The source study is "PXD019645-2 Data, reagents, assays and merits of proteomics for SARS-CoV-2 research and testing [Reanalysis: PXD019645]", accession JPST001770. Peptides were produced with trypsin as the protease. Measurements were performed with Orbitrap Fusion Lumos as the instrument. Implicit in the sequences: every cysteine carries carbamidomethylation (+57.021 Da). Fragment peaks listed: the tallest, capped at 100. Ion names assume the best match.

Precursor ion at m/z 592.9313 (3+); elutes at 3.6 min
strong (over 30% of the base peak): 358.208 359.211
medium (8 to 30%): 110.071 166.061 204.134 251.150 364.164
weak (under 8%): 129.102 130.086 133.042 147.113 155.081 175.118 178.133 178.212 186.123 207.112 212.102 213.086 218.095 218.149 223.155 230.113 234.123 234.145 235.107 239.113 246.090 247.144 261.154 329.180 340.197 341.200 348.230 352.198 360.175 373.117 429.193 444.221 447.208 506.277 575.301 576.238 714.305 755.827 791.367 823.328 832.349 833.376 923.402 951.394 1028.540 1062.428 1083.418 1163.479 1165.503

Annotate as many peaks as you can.
110.071 -> immonium H | 129.102 -> y1-H2O | 130.086 -> y1-NH3 | 133.042 -> immonium C(cam) | 147.113 -> y1 | 186.123 -> y2-H2O | 204.134 -> y2 | 223.155 -> a2 | 251.150 -> b2 | 352.198 -> b3 | 364.164 -> y3 | 373.117 -> internal-CPD | 444.221 -> internal-TGER | 576.238 -> y5 | 832.349 -> y14++ | 1083.418 -> y9

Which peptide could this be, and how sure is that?
IHTGERPYSCPDCGK [near certain]

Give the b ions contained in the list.
b2 and b3.

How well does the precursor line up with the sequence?
The calculated m/z comes out at 592.9313, for an error of +0.1 ppm.

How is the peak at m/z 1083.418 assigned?
The signal at m/z 1083.418 corresponds to y9, namely the last 9 residues (PYSCPDCGK), charge 1+.

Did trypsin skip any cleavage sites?
Missed sites: 0.